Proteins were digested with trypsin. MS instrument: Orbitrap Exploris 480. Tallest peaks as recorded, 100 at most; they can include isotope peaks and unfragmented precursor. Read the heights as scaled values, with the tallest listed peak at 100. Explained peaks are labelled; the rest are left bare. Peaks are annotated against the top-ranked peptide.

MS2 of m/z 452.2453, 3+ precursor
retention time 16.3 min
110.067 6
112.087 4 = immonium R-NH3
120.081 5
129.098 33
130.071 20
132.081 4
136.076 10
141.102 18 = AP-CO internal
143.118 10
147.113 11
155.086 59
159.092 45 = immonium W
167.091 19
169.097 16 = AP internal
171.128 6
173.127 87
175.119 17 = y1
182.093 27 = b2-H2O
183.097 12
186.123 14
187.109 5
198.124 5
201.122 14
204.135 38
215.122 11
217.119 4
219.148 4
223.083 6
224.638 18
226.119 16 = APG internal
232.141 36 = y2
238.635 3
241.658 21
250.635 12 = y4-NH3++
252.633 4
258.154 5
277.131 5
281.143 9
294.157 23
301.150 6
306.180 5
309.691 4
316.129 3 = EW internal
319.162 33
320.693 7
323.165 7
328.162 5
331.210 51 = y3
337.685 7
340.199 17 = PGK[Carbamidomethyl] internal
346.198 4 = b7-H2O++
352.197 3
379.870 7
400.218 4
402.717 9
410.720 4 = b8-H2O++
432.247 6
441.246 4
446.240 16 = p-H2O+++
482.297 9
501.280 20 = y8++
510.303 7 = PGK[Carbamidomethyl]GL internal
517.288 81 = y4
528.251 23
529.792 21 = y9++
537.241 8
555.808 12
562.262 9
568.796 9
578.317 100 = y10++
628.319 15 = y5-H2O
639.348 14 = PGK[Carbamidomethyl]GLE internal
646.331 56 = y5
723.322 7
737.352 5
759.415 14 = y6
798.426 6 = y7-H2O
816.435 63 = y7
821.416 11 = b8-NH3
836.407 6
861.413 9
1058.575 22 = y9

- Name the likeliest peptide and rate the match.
  QAPGK[Carbamidomethyl]GLEWVGR
Reliability: highly likely, 90%

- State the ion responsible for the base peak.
  The annotation at m/z 578.317 is y10++, which stands for the last 10 residues (PGKGLEWVGR), charge 2+.